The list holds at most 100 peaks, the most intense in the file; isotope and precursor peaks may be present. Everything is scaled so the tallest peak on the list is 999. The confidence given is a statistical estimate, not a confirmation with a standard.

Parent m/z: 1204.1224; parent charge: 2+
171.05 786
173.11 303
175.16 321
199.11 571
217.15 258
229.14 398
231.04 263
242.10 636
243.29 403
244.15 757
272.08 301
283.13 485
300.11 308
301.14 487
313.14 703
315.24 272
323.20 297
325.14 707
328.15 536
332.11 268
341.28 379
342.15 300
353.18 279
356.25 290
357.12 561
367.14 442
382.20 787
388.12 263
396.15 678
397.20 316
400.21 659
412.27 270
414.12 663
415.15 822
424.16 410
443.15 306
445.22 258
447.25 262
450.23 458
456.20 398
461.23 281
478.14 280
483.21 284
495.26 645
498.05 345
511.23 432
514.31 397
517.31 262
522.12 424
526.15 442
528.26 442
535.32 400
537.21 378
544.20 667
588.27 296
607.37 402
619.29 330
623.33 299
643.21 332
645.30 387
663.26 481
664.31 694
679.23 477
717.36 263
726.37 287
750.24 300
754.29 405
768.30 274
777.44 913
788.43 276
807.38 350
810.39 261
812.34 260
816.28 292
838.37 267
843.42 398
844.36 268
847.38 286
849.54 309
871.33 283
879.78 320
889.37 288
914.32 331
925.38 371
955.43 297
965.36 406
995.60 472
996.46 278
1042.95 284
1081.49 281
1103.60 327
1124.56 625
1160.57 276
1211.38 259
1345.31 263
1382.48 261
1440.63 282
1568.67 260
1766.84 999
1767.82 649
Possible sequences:
1. LGAVTAQPTESEVEAFLGSYLPK (confident)
Molecular formula: C109H171N25O36
Theoretical neutral mass: 2406.2319 Da
Mass error: -0.7 ppm
Share of listed intensity explained: 24%
Cleavages seen: 12 of 22
Organism: Trichodesmium erythraeum
Stretches of unproven order: L1-G2, T5-Q7, P8-T9, E10-V13, A15-F16, S19-Y20, P22-K23
Peak identities:
y2 244.15
y3 357.12
y5 607.37
y6 664.31
y7 777.44
y9 995.60
y10 1124.56
y14 1568.67
y16 1766.84
b2 171.05
b3 242.10
b4 341.28
b4-H2O 323.20
b6-H2O 495.26
b7-H2O 623.33
y9 13C 996.46
y16 13C 1767.82

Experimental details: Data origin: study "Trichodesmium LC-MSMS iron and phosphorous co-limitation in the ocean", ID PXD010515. Sample source (organism): Trichodesmium erythraeum IMS101. Sample details: strain: IMS101. Protease for the digest: trypsin. The data come from Orbitrap Fusion. Expect fragment mass errors of up to 0.5 m/z.